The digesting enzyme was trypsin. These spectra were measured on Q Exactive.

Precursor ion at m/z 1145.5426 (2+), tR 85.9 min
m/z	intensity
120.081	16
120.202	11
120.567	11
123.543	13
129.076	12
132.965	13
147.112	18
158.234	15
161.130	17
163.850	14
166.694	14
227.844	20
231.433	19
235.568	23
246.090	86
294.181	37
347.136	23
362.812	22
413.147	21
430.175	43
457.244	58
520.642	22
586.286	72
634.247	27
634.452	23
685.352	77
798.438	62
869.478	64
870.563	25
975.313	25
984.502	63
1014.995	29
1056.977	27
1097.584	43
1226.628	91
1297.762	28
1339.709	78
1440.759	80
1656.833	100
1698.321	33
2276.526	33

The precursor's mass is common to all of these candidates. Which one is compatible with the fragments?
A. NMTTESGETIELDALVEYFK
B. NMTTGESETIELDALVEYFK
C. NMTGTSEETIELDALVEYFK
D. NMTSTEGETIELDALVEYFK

Candidate B.

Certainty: 99%
Identified fragments: imm F = 120.081, y1 = 147.112, b2 = 246.090, y2 = 294.181, b3 = 347.136, b4-H2O = 430.175, y3 = 457.244, y4 = 586.286, b6 = 634.247, y5 = 685.352, y6 = 798.438, y7 = 869.478, y8 = 984.502, y9 = 1097.584, y10 = 1226.628, y11 = 1339.709, y12 = 1440.759, y14 = 1656.833